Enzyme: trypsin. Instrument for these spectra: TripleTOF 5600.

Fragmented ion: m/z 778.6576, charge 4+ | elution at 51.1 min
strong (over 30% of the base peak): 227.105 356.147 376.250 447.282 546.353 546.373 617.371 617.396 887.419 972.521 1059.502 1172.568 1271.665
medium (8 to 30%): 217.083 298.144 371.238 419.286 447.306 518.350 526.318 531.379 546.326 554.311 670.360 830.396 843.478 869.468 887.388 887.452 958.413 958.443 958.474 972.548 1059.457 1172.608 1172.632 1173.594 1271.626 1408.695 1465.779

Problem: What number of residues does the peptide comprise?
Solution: 27 residues.

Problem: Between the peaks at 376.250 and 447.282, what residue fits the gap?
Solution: The spacing comes out at 71.032. That corresponds to alanine (A), residue mass 71.037.

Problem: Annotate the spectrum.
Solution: 217.083 internal-SE; 371.238 y3; 376.250 b1; 419.286 a2; 447.282 b2; 546.353 b3; 617.396 b4; 670.360 y6; 830.396 y7; 843.478 b6; 887.419 y8; 958.443 y9; 972.521 b7; 1059.502 y10; 1172.568 y11; 1271.665 y12; 1408.695 y13

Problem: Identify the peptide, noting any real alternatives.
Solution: (itraq8)-AAVAPEEVSEVIFGHVLTAGC(cam)GQNPVR
How sure: high

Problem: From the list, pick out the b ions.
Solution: b1, b2, b3, b4, b6 and b7.

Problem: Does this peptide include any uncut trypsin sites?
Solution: No.

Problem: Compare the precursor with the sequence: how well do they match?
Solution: That is an error of -3.6 ppm, since the calculated m/z is 778.6604.